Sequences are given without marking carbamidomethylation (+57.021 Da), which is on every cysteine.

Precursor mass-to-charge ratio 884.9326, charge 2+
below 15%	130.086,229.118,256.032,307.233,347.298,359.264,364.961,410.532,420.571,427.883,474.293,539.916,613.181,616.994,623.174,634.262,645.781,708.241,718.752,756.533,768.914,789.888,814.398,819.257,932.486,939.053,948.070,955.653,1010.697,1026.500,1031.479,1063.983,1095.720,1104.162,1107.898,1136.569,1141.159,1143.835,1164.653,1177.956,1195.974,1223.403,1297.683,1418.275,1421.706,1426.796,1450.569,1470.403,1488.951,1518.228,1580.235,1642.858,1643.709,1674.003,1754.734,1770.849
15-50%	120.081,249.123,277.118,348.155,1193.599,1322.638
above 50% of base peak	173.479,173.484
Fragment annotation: y3 = 359.26; y4 = 474.29; y8 = 932.49; y10 = 1136.57; y11 = 1193.60; y12 = 1322.64; y13 = 1421.71; b2 = 277.12; b3 = 348.16; y1-NH3 = 130.09; a2 = 249.12; imm F = 120.08
Candidate sequences:
* FEAVEGGFNCALDLVK, firm, 99%
PTMs: only the fixed ones
Calculated monoisotopic mass: 1767.8502 Da
Precursor error: +0.3 ppm
Intensity explained: 30%
Backbone bonds with an ion: 8 of 15
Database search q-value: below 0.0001
Species: Chlamydomonas reinhardtii

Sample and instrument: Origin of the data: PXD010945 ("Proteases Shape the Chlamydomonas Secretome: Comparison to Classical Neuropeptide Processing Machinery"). Species of origin: Chlamydomonas reinhardtii. Conditions of this sample: material: soluble secretome of mating gametes; extract: SDS-PAGE gel slice, tryptic digest. Proteins were proteolysed with trypsin. Fragmentation: HCD; instrument: Orbitrap Fusion.